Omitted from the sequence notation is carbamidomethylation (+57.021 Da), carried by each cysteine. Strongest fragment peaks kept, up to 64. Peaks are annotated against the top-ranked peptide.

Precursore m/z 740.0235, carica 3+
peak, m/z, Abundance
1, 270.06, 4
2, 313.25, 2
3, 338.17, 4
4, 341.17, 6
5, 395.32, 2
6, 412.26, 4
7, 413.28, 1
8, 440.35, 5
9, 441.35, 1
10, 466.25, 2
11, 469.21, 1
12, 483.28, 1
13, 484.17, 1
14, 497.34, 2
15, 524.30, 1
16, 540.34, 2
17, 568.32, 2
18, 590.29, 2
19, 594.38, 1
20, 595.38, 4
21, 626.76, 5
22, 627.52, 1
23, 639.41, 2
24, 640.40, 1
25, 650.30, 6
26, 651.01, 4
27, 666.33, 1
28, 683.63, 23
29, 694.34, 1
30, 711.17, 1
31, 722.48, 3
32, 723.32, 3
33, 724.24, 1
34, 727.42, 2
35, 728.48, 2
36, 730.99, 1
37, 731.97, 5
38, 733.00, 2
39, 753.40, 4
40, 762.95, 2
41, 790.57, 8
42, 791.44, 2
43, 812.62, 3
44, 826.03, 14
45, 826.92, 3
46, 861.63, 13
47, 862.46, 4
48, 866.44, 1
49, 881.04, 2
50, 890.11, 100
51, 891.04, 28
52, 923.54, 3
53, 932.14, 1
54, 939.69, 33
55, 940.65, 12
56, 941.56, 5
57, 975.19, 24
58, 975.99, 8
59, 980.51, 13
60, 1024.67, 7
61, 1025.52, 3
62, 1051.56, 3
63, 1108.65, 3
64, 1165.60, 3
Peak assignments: {"270.06": "b3", "338.17": "y2", "341.17": "b4", "440.35": "b5", "441.35": "b5 isotope", "568.32": "b7", "626.76": "y17+++", "683.63": "y19+++", "762.95": "b15++", "790.57": "y13++", "812.62": "b16++", "826.03": "y14++", "861.63": "y15++", "890.11": "y16++", "939.69": "y17++", "975.19": "y18++", "1024.67": "y19++"}
Call: GIVAVGAADCDTHKEVAGEYR 0.99
Modifications: only the fixed ones
Formula: C93H148N28O33S
Explained intensity: 61%
Residues whose order the peaks leave open: G1-I2, D9-E15, A17-E19, Y20-R21

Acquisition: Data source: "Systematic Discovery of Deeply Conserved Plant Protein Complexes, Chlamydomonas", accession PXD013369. The biological material was derived from Chlamydomonas reinhardtii. Conditions of this sample: run type: fraction series; material: whole cells; fraction: 50. Protease for the digest: trypsin. Precursors were fragmented using CID. Fragment m/z values are accurate only to about 0.5.